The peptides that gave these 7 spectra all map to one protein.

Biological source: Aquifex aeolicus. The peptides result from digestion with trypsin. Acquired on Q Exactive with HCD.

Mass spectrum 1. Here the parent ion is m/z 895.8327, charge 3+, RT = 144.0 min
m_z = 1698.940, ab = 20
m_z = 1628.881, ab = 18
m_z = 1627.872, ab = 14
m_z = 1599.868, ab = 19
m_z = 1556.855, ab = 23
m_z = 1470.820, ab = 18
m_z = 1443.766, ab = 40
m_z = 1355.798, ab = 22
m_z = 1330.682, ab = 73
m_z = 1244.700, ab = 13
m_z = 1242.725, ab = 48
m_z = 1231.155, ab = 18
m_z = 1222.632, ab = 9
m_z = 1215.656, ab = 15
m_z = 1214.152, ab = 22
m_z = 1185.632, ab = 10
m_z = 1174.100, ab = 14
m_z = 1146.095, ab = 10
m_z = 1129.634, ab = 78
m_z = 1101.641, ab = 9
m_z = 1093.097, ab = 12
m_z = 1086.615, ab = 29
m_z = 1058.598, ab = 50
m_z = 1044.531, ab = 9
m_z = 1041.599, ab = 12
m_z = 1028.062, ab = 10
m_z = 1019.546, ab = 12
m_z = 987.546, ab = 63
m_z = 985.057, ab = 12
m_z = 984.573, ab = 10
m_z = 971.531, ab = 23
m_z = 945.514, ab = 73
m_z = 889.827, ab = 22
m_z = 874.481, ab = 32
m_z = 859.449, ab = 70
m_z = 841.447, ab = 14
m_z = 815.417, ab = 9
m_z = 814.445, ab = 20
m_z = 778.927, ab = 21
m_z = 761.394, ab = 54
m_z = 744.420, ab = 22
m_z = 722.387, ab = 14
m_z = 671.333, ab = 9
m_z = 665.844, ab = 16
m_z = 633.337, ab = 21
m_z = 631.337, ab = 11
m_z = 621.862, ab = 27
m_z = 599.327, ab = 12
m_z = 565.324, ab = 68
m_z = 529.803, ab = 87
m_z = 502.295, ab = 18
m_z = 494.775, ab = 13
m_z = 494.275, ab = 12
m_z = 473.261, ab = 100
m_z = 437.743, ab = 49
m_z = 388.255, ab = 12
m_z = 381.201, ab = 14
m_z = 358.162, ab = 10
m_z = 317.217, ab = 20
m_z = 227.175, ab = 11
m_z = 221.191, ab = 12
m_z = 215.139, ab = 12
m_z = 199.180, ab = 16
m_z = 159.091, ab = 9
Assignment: REIAYQIALALLDEVKDLENAGIK (99%)
Matched peaks: 317.217 = y3; 388.255 = y4; 502.295 = y5; 631.337 = y6; 744.420 = y7; 859.449 = y8; 987.546 = y9; 494.275 = y9++; 1086.615 = y10; 1215.656 = y11; 1330.682 = y12; 665.844 = y12++; 1443.766 = y13; 722.387 = y13++; 1556.855 = y14; 778.927 = y14++; 1627.872 = y15; 814.445 = y15++; 633.337 = b5; 761.394 = b6; 381.201 = b6++; 874.481 = b7; 437.743 = b7++; 945.514 = b8; 473.261 = b8++; 1058.598 = b9; 529.803 = b9++; 1129.634 = b10; 565.324 = b10++; 1242.725 = b11; 621.862 = b11++; 1355.798 = b12; 1470.820 = b13; 1599.868 = b14; 1698.940 = b15; 971.531 = b17++; 841.447 = y8-H2O; 599.327 = y11-H2O++; 1101.641 = a10; 889.827 = precursor-H2O+++; 199.180 = internal LL-CO; 227.175 = internal LL; 358.162 = internal LDE; 494.775 = y9++ M+1; 1628.881 = y15 M+1

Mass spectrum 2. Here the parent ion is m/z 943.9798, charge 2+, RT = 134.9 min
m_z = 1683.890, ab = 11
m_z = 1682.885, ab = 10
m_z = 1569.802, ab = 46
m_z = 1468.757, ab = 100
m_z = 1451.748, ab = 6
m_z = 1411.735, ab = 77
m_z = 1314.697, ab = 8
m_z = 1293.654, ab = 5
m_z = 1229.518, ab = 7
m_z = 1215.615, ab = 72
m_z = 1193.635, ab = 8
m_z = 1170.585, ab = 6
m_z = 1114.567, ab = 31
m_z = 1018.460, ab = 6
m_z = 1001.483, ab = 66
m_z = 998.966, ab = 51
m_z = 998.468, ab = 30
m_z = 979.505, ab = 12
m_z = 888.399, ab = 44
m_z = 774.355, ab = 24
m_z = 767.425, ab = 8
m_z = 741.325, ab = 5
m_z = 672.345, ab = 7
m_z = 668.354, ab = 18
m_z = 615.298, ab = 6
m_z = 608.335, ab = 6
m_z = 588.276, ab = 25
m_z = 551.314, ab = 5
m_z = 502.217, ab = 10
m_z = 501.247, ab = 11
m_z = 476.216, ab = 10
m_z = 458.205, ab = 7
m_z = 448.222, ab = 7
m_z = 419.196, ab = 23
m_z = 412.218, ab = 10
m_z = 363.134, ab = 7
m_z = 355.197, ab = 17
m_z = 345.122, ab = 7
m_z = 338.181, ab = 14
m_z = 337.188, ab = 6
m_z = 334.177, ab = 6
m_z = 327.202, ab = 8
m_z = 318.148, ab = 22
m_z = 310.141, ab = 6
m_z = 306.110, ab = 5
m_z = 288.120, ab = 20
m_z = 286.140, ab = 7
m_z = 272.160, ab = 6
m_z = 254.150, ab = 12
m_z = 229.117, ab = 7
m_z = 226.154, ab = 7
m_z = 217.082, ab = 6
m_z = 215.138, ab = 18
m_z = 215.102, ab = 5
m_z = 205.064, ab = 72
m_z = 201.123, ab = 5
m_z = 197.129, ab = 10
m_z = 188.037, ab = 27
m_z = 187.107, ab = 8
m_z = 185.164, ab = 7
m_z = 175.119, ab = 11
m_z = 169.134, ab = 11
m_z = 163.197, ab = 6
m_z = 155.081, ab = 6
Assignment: GM(ox)LTGPVTILNWSYYR (99%)
Matched peaks: 175.119 = y1; 338.181 = y2; 501.247 = y3; 588.276 = y4; 774.355 = y5; 888.399 = y6; 1001.483 = y7; 1114.567 = y8; 1215.615 = y9; 1411.735 = y11; 1468.757 = y12; 1569.802 = y13; 1682.885 = y14; 205.064 = b2; 318.148 = b3; 419.196 = b4; 476.216 = b5; 254.150 = b3-CH4SO; 355.197 = b4-CH4SO; 412.218 = b5-CH4SO; 458.205 = b5-H2O; 448.222 = a5; 155.081 = internal GP; 169.134 = internal PV-CO; 197.129 = internal PV; 201.123 = internal VT; 215.138 = internal LT; 272.160 = internal LTG; 1683.890 = y14 M+1

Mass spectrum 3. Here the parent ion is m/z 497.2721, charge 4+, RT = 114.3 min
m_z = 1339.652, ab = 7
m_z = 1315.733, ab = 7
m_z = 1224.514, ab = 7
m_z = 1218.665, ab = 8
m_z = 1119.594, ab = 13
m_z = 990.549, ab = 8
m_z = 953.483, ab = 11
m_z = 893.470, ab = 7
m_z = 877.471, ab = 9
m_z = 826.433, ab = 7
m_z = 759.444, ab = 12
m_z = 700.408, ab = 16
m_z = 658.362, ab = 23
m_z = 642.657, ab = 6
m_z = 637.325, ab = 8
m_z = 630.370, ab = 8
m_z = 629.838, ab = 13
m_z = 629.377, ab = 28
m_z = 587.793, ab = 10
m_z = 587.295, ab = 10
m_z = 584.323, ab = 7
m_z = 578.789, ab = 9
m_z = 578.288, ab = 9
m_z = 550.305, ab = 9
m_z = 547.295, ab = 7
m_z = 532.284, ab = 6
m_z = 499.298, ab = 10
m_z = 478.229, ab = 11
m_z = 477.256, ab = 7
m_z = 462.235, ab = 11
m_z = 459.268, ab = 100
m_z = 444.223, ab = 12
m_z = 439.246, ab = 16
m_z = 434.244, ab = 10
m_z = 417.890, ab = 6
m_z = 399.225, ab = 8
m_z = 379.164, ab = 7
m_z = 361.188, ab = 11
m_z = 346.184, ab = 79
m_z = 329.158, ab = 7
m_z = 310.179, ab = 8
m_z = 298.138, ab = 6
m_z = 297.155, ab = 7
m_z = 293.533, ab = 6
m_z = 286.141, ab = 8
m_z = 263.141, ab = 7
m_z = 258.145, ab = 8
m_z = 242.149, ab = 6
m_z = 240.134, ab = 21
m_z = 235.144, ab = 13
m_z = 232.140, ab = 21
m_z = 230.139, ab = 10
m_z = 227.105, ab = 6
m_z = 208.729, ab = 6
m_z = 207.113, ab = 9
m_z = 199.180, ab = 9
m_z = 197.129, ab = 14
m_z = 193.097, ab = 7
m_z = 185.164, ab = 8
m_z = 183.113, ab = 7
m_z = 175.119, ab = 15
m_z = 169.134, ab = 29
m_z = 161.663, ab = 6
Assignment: EKGFPEDKELIAGIINGR (99%)
Matched peaks: 175.119 = y1; 232.140 = y2; 346.184 = y3; 459.268 = y4; 230.139 = y4++; 629.377 = y6; 700.408 = y7; 258.145 = b2; 462.235 = b4; 587.295 = b10++; 329.158 = y3-NH3; 240.134 = b2-H2O; 297.155 = b3-H2O; 298.138 = b3-NH3; 444.223 = b4-H2O; 578.288 = b10-H2O++; 578.789 = b10-NH3++; 227.105 = internal PE; 242.149 = internal IAG; 587.793 = b10++ M+1

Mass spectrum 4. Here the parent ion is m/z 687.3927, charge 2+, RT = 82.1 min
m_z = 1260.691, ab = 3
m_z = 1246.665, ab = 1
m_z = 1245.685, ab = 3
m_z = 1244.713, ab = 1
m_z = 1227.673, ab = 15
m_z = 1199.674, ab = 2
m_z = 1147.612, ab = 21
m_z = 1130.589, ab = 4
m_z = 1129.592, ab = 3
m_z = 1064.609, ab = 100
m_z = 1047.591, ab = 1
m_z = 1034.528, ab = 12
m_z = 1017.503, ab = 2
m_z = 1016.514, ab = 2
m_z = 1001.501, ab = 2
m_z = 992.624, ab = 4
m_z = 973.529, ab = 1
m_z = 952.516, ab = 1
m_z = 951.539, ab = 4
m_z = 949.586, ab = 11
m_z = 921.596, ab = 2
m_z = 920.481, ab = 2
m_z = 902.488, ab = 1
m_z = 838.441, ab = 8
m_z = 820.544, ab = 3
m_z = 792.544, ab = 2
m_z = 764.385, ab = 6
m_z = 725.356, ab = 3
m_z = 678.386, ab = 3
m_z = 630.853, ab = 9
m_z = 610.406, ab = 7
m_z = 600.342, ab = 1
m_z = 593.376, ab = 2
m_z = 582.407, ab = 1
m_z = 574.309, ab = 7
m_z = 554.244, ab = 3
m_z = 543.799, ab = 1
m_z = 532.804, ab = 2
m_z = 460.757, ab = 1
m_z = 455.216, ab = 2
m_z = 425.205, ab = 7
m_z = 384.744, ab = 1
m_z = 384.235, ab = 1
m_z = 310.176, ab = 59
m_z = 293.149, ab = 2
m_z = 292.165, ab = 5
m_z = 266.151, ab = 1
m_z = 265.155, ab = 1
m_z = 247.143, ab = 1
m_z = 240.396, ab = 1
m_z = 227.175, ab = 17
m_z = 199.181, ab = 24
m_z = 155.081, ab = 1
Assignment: LLINRPLEDYK (99%)
Matched peaks: 310.176 = y2; 425.205 = y3; 554.244 = y4; 764.385 = y6; 920.481 = y7; 1034.528 = y8; 1147.612 = y9; 574.309 = y9++; 1260.691 = y10; 630.853 = y10++; 227.175 = b2; 610.406 = b5; 820.544 = b7; 949.586 = b8; 1064.609 = b9; 532.804 = b9++; 1227.673 = b10; 292.165 = y2-H2O; 293.149 = y2-NH3; 902.488 = y7-H2O; 1016.514 = y8-H2O; 1017.503 = y8-NH3; 1129.592 = y9-H2O; 1130.589 = y9-NH3; 593.376 = b5-NH3; 1047.591 = b9-NH3; 199.181 = a2; 582.407 = a5; 792.544 = a7; 1199.674 = a10; 678.386 = precursor-H2O++; 384.235 = internal INR; 455.216 = internal PLED

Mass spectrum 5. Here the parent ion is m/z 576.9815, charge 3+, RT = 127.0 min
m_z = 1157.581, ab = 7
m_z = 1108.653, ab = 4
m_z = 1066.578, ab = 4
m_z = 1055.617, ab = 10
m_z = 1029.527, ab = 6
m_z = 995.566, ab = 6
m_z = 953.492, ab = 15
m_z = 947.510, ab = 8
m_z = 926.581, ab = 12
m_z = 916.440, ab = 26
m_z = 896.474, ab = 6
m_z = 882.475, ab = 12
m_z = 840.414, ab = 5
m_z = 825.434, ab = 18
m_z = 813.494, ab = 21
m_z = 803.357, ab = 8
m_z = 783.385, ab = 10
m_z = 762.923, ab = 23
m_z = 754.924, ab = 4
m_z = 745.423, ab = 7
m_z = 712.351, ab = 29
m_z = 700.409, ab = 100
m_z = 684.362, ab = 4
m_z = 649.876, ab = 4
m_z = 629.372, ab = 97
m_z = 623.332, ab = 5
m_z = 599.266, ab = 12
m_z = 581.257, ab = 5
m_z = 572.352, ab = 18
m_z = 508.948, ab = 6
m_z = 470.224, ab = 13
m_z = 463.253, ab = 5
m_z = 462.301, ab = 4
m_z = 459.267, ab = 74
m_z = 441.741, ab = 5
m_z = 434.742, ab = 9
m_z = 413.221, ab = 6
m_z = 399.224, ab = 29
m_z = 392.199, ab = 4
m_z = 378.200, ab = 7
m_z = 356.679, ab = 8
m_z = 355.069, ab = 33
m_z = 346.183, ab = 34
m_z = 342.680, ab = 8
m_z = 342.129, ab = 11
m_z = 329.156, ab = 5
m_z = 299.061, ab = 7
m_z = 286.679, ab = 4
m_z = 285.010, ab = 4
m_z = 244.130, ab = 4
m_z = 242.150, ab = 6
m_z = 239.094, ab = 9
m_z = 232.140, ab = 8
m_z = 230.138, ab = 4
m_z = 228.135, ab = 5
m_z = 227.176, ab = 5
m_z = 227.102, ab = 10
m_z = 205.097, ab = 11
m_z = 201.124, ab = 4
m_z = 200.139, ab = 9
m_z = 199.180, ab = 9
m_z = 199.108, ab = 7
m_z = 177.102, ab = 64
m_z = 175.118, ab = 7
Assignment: GFPEDKELIAGIINGR (99%)
Matched peaks: 175.118 = y1; 232.140 = y2; 346.183 = y3; 459.267 = y4; 230.138 = y4++; 572.352 = y5; 286.679 = y5++; 629.372 = y6; 700.409 = y7; 813.494 = y8; 926.581 = y9; 1055.617 = y10; 649.876 = y12++; 762.923 = y14++; 508.948 = y14+++; 205.097 = b2; 803.357 = b7; 916.440 = b8; 1029.527 = b9; 1157.581 = b11; 329.156 = y3-NH3; 177.102 = a2; 199.108 = internal PE-CO; 199.180 = internal LI-CO; 200.139 = internal IN-CO; 227.102 = internal PE; 227.176 = internal LI; 228.135 = internal IN; 242.150 = internal IAG; 244.130 = internal DK; 342.129 = internal PED; 470.224 = internal PEDK; 599.266 = internal PEDKE; 712.351 = internal PEDKEL

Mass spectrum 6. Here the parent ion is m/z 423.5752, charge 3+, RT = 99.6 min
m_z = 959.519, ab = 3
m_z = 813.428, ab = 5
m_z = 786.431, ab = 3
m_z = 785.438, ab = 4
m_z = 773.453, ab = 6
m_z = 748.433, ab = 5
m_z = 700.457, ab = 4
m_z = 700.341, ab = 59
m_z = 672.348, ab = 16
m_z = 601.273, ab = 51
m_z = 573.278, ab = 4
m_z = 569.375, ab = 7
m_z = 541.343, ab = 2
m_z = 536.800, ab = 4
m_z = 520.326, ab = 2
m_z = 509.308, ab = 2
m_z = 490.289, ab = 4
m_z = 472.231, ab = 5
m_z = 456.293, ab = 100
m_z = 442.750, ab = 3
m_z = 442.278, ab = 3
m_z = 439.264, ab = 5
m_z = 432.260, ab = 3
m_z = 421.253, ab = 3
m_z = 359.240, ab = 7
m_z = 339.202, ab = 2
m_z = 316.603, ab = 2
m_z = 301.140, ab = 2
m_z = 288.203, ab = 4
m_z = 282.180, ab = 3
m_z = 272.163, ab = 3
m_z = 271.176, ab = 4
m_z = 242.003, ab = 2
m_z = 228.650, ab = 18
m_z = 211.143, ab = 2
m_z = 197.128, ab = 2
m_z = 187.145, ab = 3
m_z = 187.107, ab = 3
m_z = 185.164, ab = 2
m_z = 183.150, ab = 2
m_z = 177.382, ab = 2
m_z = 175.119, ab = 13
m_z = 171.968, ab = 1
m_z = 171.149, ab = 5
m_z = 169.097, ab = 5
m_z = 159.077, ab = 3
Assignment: RWEEVIPALR (99%)
Matched peaks: 175.119 = y1; 288.203 = y2; 359.240 = y3; 456.293 = y4; 228.650 = y4++; 569.375 = y5; 472.231 = b3; 601.273 = b4; 301.140 = b4++; 700.341 = b5; 813.428 = b6; 271.176 = y2-NH3; 439.264 = y4-NH3; 573.278 = a4; 672.348 = a5; 169.097 = internal PA; 183.150 = internal IP-CO; 211.143 = internal IP; 282.180 = internal IPA

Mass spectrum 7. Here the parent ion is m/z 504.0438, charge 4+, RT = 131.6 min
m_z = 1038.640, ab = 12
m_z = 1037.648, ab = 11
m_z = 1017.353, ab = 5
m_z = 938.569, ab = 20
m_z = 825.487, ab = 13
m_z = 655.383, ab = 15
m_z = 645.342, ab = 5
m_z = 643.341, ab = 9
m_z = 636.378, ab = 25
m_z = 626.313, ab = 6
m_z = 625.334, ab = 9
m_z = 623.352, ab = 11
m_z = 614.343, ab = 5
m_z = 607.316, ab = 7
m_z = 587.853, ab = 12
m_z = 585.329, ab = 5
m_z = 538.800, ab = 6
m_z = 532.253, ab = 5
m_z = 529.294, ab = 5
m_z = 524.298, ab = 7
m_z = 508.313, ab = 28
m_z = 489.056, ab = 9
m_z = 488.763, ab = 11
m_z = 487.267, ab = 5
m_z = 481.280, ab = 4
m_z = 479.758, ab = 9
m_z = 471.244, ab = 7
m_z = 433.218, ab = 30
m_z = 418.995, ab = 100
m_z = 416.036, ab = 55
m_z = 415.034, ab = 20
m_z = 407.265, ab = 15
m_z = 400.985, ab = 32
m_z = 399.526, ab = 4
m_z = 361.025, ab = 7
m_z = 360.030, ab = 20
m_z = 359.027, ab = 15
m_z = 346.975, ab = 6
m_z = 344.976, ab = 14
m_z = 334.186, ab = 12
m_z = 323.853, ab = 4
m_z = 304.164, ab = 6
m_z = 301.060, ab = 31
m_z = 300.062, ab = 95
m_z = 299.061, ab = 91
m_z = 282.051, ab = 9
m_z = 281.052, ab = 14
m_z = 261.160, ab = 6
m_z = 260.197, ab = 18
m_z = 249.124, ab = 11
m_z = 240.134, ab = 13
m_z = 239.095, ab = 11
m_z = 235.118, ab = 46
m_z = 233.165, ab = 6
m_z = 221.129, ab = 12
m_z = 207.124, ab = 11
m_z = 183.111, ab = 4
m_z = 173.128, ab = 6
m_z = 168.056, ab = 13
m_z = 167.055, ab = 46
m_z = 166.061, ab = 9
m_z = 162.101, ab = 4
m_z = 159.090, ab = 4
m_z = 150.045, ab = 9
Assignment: EKGINTVPHVIGLFTFLK (99%)
Matched peaks: 260.197 = y2; 407.265 = y3; 508.313 = y4; 655.383 = y5; 825.487 = y7; 938.569 = y8; 1037.648 = y9; 587.853 = y10++; 636.378 = y11++; 643.341 = b6; 488.763 = b9++; 623.352 = b12++; 585.329 = b16+++; 240.134 = b2-H2O; 625.334 = b6-H2O; 626.313 = b6-NH3; 479.758 = b9-H2O++; 529.294 = b10-H2O++; 614.343 = b12-H2O++; 334.186 = internal VPH

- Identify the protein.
  5-methyltetrahydropteroyltriglutamate--homocysteine methyltransferase (metE, O67606).

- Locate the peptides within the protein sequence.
  LLINRPLEDYK (125-135), EKGINTVPHVIGLFTFLK (139-156), EKGFPEDKELIAGIINGR (281-298), GFPEDKELIAGIINGR (283-298), GMLTGPVTILNWSYYR (553-568), REIAYQIALALLDEVKDLENAGIK (574-597), RWEEVIPALR (735-744).

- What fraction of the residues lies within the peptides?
  97 of the 761 residues, or 13%.